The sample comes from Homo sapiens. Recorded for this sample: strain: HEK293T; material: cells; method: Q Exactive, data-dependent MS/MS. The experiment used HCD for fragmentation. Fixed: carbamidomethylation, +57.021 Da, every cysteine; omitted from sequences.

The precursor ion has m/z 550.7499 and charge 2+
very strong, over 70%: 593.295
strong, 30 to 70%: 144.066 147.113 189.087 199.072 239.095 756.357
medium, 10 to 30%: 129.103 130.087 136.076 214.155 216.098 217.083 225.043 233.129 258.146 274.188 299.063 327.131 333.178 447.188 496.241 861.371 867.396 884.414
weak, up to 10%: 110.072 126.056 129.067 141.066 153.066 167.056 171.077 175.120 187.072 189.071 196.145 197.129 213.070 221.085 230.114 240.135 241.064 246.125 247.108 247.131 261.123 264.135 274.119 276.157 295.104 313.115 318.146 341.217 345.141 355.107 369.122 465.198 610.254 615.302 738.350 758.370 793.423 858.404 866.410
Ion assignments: 147.113 [y1+], 276.157 [y2+], 333.178 [y3+], 496.241 [y4+], 593.295 [y5+], 756.357 [y6+], 884.414 [y7+], 217.083 [b2+], 345.141 [b3+], 129.103 [y1-H2O+], 130.087 [y1-NH3+], 258.146 [y2-H2O+], 738.350 [y6-H2O+], 866.410 [y7-H2O+], 867.396 [y7-NH3+], 199.072 [b2-H2O+], 327.131 [b3-H2O+], 189.087 [a2+], 187.072 [internal GE], 230.114 [internal TQ], 233.129 [internal YP-CO], 261.123 [internal YP], 318.146 [internal PYG], 447.188 [internal PYGE], 136.076 [immonium Y]
Ranking:
#1 DTQYPYGEK (very strong, 99%)
Elemental formula: C49H69N11O18
Monoisotopic mass: 1099.4822 Da
Error: +2.8 ppm